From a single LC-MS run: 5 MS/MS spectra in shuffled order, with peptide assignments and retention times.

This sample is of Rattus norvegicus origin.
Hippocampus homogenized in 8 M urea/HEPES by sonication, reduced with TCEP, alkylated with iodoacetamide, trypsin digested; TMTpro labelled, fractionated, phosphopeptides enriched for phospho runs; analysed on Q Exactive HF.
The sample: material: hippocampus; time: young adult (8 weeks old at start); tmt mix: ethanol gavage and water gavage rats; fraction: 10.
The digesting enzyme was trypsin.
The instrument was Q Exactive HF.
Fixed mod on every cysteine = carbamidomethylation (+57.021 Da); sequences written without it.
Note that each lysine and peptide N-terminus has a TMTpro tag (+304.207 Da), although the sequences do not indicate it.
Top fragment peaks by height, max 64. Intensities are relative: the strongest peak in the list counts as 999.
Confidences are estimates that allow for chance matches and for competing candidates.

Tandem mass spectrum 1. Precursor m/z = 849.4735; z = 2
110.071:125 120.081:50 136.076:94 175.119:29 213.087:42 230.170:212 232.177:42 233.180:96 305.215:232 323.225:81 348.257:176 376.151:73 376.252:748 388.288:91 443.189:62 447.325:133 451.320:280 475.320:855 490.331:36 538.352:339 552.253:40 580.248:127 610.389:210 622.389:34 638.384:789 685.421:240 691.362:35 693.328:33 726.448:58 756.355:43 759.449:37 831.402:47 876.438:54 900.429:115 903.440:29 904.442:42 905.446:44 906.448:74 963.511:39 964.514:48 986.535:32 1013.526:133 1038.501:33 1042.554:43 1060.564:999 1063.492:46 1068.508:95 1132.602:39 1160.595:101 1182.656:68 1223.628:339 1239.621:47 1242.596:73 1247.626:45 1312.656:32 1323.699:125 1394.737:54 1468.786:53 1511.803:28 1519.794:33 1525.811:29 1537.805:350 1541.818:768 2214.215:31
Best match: AVYPDYFSK
Confidence in the match: 99%
Fragment assignments: 120.081 imm F | 136.076 imm Y | 213.087 PD internal | 305.215 intact tag | 348.257 a1 | 376.151 YPD internal | 376.252 b1 | 447.325 a2 | 451.320 y1 | 475.320 b2 | 538.352 y2 | 610.389 a3 | 638.384 b3 | 685.421 y3 | 963.511 y5 | 1013.526 b6 | 1042.554 y6-H2O | 1060.564 y6 | 1132.602 a7 | 1160.595 b7 | 1223.628 y7 | 1247.626 b8
RT: 72.8 min

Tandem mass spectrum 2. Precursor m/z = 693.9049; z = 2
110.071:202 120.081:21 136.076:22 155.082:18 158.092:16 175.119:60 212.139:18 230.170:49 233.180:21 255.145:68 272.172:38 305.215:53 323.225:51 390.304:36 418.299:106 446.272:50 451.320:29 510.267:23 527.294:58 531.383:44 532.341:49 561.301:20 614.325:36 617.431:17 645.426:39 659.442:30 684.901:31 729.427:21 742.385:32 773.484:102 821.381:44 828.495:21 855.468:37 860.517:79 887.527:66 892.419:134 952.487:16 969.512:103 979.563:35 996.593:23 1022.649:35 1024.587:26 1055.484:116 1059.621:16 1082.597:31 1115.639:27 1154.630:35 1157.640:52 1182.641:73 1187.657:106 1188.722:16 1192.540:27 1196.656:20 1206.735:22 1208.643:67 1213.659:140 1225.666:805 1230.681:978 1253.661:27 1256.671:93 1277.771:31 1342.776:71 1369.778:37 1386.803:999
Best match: LNLQSPGTPR
Confidence in the match: 99%
Fragment assignments: 158.092 y1-NH3 | 175.119 y1 | 255.145 y2-NH3 | 272.172 y2 | 305.215 intact tag | 390.304 a1 | 418.299 b1 | 510.267 y5-NH3 | 527.294 y5 | 532.341 b2 | 614.325 y6 | 617.431 a3 | 645.426 b3 | 684.901 precursor-H2O 2+ | 742.385 y7 | 773.484 b4 | 855.468 y8 | 860.517 b5 | 952.487 y9-NH3 | 969.512 y9 | 1115.639 b8 | 1386.803 precursor
RT: 53.5 min

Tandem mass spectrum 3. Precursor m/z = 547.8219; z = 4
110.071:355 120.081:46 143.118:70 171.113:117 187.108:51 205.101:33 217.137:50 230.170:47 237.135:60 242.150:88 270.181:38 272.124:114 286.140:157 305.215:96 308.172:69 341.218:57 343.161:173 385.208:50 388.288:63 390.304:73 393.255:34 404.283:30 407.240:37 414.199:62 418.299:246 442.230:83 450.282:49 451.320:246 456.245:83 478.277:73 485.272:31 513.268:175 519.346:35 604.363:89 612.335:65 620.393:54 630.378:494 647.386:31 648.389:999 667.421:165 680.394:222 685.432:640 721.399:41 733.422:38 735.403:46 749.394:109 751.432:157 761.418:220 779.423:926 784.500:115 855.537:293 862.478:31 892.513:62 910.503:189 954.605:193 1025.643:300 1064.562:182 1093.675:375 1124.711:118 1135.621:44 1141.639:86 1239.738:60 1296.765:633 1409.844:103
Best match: IETMLGDVAVAVHPK
Confidence in the match: 99%
Fragment assignments: 110.071 imm H | 143.118 LG-CO internal | 171.113 LG internal | 237.135 VH internal | 242.150 AVA internal | 270.181 VAV internal | 272.124 GDV internal | 286.140 LGD internal | 305.215 intact tag | 308.172 AVH internal | 341.218 VAVA internal | 343.161 GDVA internal | 385.208 LGDV internal | 390.304 a1 | 407.240 VAVH internal | 418.299 b1 | 451.320 y1 | 519.346 a2 | 620.393 a3 | 630.378 b3-H2O | 648.389 b3 | 667.421 y3-H2O | 685.432 y3 | 751.432 a4 | 761.418 b4-H2O | 779.423 b4 | 784.500 y4 | 855.537 y5 | 892.513 b5 | 954.605 y6 | 1025.643 y7 | 1064.562 b7 | 1124.711 y8 | 1239.738 y9 | 1296.765 y10 | 1409.844 y11
RT: 86.6 min

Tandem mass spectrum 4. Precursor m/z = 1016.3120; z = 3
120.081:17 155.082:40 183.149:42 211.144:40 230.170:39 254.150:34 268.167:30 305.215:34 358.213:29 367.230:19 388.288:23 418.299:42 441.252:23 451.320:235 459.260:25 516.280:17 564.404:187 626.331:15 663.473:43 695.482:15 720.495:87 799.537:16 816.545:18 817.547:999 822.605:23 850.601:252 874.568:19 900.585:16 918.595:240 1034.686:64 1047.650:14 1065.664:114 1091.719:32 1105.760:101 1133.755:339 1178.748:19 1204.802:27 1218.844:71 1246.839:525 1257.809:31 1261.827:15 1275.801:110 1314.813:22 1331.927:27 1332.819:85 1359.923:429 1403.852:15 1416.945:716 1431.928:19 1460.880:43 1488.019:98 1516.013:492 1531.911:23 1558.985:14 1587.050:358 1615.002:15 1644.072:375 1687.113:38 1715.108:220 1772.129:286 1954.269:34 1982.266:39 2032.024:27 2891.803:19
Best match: LKPSVIIGVAGAGPLFTPGVIK
Confidence in the match: 99%
Fragment assignments: 120.081 imm F | 155.082 GP internal | 183.149 PL-CO internal | 211.144 PL internal | 254.150 PGV internal | 268.167 GPL internal | 305.215 intact tag | 358.213 PLF internal | 418.299 b1 | 451.320 y1 | 459.260 PLFT internal | 564.404 y2 | 663.473 y3 | 720.495 y4 | 817.547 y5 | 822.605 a2 | 850.601 b2 | 900.585 y6-H2O | 918.595 y6 | 1034.686 b4 | 1047.650 y7-H2O | 1065.664 y7 | 1105.760 a5 | 1133.755 b5 | 1178.748 y8 | 1218.844 a6 | 1246.839 b6 | 1275.801 y9 | 1314.813 y10-H2O | 1331.927 a7 | 1332.819 y10 | 1359.923 b7 | 1403.852 y11 | 1416.945 b8 | 1460.880 y12 | 1488.019 a9 | 1516.013 b9 | 1531.911 y13 | 1587.050 b10 | 1644.072 b11 | 1687.113 a12 | 1715.108 b12 | 1772.129 b13 | 1954.269 a15 | 1982.266 b15
RT: 96.1 min

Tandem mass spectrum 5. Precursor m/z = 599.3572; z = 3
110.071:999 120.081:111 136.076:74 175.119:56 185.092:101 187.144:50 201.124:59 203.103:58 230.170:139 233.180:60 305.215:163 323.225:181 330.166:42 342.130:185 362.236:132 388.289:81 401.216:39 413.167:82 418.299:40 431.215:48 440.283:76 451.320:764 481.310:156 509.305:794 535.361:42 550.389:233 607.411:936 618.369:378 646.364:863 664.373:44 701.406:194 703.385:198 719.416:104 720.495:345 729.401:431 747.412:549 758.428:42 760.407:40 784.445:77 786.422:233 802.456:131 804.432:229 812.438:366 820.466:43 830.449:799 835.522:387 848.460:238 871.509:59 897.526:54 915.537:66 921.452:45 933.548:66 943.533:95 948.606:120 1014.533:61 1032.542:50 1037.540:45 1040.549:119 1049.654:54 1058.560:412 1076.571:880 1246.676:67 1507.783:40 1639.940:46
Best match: GFHTTIDIGVK
Confidence in the match: 99%
Fragment assignments: 110.071 imm H | 120.081 imm F | 185.092 TT-H2O internal | 203.103 TT internal | 305.215 intact tag | 330.166 TID internal | 362.236 b1 | 431.215 TTID internal | 451.320 y1 | 481.310 a2 | 509.305 b2 | 550.389 y2 | 607.411 y3 | 618.369 a3 | 646.364 b3 | 664.373 b10-H2O 2+ | 719.416 a4 | 720.495 y4 | 729.401 b4-H2O | 747.412 b4 | 820.466 a5 | 830.449 b5-H2O | 835.522 y5 | 848.460 b5 | 943.533 b6-H2O | 948.606 y6 | 1049.654 y7 | 1058.560 b7-H2O | 1076.571 b7 | 1246.676 b9
RT: 64.6 min